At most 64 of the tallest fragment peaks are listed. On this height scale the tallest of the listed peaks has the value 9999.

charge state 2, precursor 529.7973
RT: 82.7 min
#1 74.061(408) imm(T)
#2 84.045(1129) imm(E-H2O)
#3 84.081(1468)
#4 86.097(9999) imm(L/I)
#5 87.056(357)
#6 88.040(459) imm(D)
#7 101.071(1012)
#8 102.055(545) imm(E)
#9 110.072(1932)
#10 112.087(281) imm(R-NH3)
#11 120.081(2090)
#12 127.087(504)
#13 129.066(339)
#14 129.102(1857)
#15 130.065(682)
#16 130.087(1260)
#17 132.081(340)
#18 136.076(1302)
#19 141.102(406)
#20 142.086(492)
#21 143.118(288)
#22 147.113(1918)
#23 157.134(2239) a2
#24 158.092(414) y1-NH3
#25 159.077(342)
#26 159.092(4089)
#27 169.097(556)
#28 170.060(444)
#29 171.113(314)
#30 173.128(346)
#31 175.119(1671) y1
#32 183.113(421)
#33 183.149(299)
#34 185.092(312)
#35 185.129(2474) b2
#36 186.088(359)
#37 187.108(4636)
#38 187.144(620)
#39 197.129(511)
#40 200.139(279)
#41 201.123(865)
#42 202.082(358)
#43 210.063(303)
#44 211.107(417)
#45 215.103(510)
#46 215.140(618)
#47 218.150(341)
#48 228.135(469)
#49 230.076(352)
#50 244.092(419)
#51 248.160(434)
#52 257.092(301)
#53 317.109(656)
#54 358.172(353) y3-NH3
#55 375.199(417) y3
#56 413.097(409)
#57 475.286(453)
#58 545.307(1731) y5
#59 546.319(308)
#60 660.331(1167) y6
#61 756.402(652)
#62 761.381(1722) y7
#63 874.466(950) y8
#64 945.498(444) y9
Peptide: LALTDGIAER (confidence 99%)
PTMs: none | Precursor mass error: +3.1 ppm | Matched intensity: 41% | Cleavages seen: 7 of 9 | Organism: Caenorhabditis elegans | Measured neutral mass: 1057.580 Da | Order taken from the database: G6-I7, A8-E9

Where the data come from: The study's record names Caenorhabditis elegans and Homo sapiens. Proteins were subjected to digestion with trypsin. Which instrument and fragmentation? Q Exactive HF and HCD.